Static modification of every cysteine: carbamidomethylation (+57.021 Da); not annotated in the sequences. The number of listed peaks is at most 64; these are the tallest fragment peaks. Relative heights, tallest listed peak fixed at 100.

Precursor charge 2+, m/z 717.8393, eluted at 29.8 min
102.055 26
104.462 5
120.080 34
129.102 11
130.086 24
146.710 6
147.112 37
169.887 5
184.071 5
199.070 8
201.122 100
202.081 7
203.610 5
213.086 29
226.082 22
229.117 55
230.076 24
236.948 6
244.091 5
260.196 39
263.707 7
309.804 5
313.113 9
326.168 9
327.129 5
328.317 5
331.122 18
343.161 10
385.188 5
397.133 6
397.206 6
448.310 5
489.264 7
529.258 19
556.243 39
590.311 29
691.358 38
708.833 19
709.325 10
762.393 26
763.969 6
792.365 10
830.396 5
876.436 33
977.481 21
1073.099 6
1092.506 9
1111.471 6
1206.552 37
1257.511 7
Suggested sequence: VENDTNATTNDLK 99%
Modified residues: none; Elemental formula: C57H95N17O26; Calculated mass: 1433.6634 Da; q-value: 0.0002; Observed mass: 1433.664 Da
Annotation: 102.055 -> E immonium, 129.102 -> y1-H2O, 130.086 -> y1-NH3, 147.112 -> y1, 201.122 -> a2, 202.081 -> int ND-CO, 226.082 -> int EN-H2O, 229.117 -> b2, 230.076 -> int ND, 244.091 -> int EN, 260.196 -> y2, 313.113 -> int NDT-H2O, 331.122 -> int NDT, 343.161 -> b3, 489.264 -> y4, 590.311 -> y5, 691.358 -> y6, 708.833 -> precursor-H2O^2, 709.325 -> precursor-NH3^2, 762.393 -> y7, 876.436 -> y8, 977.481 -> y9, 1092.506 -> y10, 1206.552 -> y11

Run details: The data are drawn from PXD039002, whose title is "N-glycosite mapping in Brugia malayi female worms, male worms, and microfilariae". The sample material stems from Brugia malayi. Sample details: material: whole worms; time: adult female; treatment: PNGase F deglycosylation in 18O water; extract: total tryptic peptides (no enrichment). Digestion was done with trypsin. Fragmentation by HCD; spectra measured on Q Exactive.